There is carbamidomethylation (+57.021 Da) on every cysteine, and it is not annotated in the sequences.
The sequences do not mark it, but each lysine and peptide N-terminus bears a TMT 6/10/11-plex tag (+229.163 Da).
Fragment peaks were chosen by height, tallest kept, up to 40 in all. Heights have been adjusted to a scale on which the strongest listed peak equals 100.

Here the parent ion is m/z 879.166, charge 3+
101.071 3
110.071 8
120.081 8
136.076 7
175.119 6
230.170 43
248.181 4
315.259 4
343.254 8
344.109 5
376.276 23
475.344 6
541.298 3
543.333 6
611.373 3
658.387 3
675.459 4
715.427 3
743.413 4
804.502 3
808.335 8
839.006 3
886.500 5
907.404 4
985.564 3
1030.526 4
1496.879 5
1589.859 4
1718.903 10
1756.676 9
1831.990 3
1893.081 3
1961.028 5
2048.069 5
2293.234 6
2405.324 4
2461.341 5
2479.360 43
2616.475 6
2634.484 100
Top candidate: LAEAESEAAMKEIESIVK - secure, 99%
PTMs: only the fixed ones | Molecular formula: C107[13C]12H202N23[15N]3O37S | Bonds covered: 12 of 17 | Source protein: Iron-sulfur cluster co-chaperone protein HscB (HSCB, Q8IWL3) | Species: Homo sapiens | Observed mass: 2634.476 Da | Order taken from the database: A2-E3, A4-E5, S6-E7, A9-K11
Matched peaks: whole tag at 230.170, a1+ at 315.259, b1+ at 343.254, y1+ at 376.276, y2+ at 475.344, b3+ at 543.333, y4+ at 675.459, b5+ at 743.413, y5+ at 804.502, y11++ at 839.006, b8+ at 1030.526, b11+ at 1589.859, b12+ at 1718.903, b13+ at 1831.990, y13+ at 1893.081, b14+ at 1961.028, b15+ at 2048.069, y17+ at 2293.234

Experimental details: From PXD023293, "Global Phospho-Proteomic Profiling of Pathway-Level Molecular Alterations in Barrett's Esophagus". The sample originates from Homo sapiens. The sample: material: esophageal biopsy; multiplexed: Barrett's esophagus, paired adjacent normal and non-Barrett's control biopsies. Digestion of the proteins employed trypsin. Acquired on Q Exactive HF-X. Multiply charged fragments may be listed at their singly charged m/z, since the data were charge-deconvoluted.